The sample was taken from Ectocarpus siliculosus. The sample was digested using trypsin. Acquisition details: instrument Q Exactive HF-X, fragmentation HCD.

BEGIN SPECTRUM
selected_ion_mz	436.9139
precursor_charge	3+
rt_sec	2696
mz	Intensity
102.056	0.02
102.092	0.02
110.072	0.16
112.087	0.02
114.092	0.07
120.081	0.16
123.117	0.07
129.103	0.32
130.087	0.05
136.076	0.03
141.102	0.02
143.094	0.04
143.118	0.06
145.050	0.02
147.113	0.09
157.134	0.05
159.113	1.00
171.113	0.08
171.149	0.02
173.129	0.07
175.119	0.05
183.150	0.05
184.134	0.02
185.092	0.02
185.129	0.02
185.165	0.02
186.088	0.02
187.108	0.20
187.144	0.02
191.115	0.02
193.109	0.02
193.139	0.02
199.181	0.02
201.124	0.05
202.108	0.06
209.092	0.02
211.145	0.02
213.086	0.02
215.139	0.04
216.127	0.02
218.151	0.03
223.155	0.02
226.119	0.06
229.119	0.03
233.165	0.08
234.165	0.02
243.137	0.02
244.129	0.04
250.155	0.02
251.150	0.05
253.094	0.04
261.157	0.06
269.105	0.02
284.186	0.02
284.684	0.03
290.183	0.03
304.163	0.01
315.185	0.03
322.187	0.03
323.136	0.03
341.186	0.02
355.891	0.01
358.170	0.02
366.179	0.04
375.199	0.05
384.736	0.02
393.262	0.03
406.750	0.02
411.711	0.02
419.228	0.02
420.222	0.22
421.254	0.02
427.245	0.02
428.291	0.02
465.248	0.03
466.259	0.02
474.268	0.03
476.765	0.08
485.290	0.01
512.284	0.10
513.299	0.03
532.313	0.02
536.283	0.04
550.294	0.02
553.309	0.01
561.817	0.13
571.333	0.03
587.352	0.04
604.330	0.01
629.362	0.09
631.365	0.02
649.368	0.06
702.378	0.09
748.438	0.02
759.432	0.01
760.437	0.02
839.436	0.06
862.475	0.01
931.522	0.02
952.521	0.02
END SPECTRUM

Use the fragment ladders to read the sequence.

Precursor m/z 436.9139, charge 3+, neutral mass 1307.720 Da.

We read the y series from the C-terminus, starting from water plus a proton (19.018):
y1 147.113: +128.095 = K
y2 261.157: +114.044 = N
y3 375.199: +114.042 = N
y4 474.268: +99.069 = V
y5 587.352: +113.084 = L/I
y6 702.378: +115.026 = D
y7 839.436: +137.058 = H
y8 952.521: +113.085 = L/I
From the final y ion to the full peptide (MH+): 356.21 = an unread stretch

Sequence with mass gaps: <356.21>LHDLVNNK. L = Leu or Ile.

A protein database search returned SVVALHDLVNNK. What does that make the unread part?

Gap 356.21 -> SVVA (356.206)
Its calculated mass is 1307.720 Da, and the precursor gives 1307.720.

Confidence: 99%
Marked peaks: 110.072 -> immonium H, 129.103 -> y1-H2O, 130.087 -> y1-NH3, 143.118 -> int. VA-CO, 147.113 -> y1, 157.134 -> int. AL-CO, 159.113 -> a2, 171.113 -> int. VA, 185.129 -> int. AL, 187.108 -> b2, 201.124 -> int. DL-CO, 223.155 -> int. LH-CO, 229.119 -> int. DL, 244.129 -> y2-NH3, 251.150 -> int. LH, 253.094 -> int. HD, 261.157 -> y2, 322.187 -> int. ALH, 358.170 -> y3-NH3, 366.179 -> int. LHD, 375.199 -> y3, 411.711 -> y7-NH3²⁺, 420.222 -> y7²⁺, 421.254 -> int. VALH, 465.248 -> int. HDLV, 474.268 -> y4, 476.765 -> y8²⁺, 512.284 -> y9²⁺, 553.309 -> y10-NH3²⁺, 561.817 -> y10²⁺, 587.352 -> y5, 702.378 -> y6, 839.436 -> y7, 952.521 -> y8